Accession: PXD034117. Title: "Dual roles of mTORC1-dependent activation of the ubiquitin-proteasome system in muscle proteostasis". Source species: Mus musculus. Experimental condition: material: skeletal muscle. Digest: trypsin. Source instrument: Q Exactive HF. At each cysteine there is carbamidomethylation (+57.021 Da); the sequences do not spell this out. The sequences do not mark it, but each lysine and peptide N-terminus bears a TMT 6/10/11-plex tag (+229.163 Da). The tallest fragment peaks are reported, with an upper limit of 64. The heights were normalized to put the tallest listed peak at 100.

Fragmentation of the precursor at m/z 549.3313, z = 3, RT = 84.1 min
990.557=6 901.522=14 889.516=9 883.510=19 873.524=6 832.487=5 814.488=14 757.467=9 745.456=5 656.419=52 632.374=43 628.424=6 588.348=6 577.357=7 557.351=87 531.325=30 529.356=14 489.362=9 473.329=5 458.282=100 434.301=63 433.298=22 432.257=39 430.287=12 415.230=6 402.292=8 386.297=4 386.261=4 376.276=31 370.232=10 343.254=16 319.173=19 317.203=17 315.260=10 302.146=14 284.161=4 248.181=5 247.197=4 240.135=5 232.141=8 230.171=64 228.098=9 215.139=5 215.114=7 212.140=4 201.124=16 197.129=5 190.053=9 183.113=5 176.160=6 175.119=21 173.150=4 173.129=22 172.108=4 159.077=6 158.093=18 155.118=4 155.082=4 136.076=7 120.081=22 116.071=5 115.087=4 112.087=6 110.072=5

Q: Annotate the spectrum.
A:
y(1)	175.119
y(2)	232.141
y(3)	319.173
y(4)	432.257
y(5)	531.325
y(6)	632.374
y(7)	745.456
y(8)	832.487
y(9)	889.516
y(10)	990.557
b(1)	343.254
b(2)	458.282
b(3)	557.351
b(4)	656.419
b(5)	757.467
b(6)	814.488
b(7)	901.522
y(1)-NH3	158.093
y(2)-NH3	215.114
y(3)-NH3	302.146
y(4)-NH3	415.230
b(7)-H2O	883.510
a(1)	315.260
a(2)	430.287
a(3)	529.356
a(4)	628.424
a(7)	873.524
internal TG	159.077
internal VT-CO	173.129
internal VT-H2O	183.113
internal LT-H2O	197.129
internal VT	201.124
internal LT	215.139
immonium R-NH3	112.087
intact tag	230.171

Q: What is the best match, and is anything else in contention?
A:
#1 LDVVTGSLTVLSGR: 99%

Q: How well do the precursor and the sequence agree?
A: By calculation the m/z is 549.3277, which means an error of +6.5 ppm.

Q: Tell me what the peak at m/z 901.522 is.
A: The ion at m/z 901.522 is b(7), corresponding to the first 7 residues (LDVVTGS), charge 1+.